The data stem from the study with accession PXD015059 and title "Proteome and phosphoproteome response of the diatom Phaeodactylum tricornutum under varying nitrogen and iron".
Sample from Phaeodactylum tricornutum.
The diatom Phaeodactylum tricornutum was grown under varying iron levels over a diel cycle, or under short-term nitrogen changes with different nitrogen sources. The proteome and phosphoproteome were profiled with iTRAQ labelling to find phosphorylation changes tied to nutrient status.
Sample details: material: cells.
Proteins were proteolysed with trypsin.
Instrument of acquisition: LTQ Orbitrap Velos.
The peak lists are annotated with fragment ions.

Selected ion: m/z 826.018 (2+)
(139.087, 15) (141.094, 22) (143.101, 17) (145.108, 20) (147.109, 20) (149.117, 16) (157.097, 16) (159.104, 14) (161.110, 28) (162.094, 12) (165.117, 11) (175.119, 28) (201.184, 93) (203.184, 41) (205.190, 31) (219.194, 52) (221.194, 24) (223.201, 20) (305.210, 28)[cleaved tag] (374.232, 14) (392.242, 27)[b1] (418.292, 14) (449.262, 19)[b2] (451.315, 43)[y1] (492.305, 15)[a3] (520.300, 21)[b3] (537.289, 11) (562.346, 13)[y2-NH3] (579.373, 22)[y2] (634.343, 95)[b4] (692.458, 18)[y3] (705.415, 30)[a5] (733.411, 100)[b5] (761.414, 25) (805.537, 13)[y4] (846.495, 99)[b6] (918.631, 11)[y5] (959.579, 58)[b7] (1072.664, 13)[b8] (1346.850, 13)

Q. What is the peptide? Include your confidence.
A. [iTRAQ8plex]-SGANVLLIQK[iTRAQ8plex]
Confidence: confident

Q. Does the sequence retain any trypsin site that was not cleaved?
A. Zero.

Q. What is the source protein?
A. T-complex protein 1 subunit delta (PTTT1_LOCUS32567, A0A8J9TGA2), residues 254 to 263.

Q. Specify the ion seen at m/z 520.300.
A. It is b3 at m/z 520.300: the first 3 residues (SGA), charge 1+.

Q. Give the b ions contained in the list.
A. b1, b2, b3, b4, b5, b6, b7 and b8.